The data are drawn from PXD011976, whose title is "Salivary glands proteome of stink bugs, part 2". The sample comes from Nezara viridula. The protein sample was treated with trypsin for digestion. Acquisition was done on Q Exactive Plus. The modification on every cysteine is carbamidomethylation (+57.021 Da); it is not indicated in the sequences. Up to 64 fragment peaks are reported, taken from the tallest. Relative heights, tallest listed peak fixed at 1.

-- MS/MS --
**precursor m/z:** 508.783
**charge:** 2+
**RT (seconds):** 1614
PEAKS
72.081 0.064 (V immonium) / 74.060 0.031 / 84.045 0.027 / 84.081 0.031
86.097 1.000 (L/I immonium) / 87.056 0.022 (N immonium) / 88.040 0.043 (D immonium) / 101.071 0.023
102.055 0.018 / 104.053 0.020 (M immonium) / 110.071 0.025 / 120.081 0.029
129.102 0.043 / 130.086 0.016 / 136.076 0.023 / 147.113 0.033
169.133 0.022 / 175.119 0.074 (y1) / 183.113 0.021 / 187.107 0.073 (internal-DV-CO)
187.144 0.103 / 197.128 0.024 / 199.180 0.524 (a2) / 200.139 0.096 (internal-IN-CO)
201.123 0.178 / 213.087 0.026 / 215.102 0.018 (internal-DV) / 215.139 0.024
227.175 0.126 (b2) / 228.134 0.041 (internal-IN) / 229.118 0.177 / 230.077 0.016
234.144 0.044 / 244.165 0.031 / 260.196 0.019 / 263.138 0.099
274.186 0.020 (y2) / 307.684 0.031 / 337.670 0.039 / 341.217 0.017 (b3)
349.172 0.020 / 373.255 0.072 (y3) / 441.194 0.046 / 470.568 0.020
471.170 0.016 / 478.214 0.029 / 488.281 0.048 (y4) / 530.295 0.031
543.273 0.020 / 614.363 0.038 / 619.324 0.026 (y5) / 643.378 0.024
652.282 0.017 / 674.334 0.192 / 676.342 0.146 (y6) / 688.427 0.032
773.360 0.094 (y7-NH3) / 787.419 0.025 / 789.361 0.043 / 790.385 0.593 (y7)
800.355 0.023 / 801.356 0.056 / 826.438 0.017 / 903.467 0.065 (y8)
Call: IINGMDVVR, 0.99
Modified residues: none
Calculated monoisotopic mass: 1015.5485 Da
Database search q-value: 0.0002
Source protein: Peptidyl-prolyl cis-trans isomerase (NEZAVI_LOCUS4667, A0A9P0E560)
Species: Nezara viridula
Neutral mass: 1015.551 Da
Residues whose order the peaks leave open: none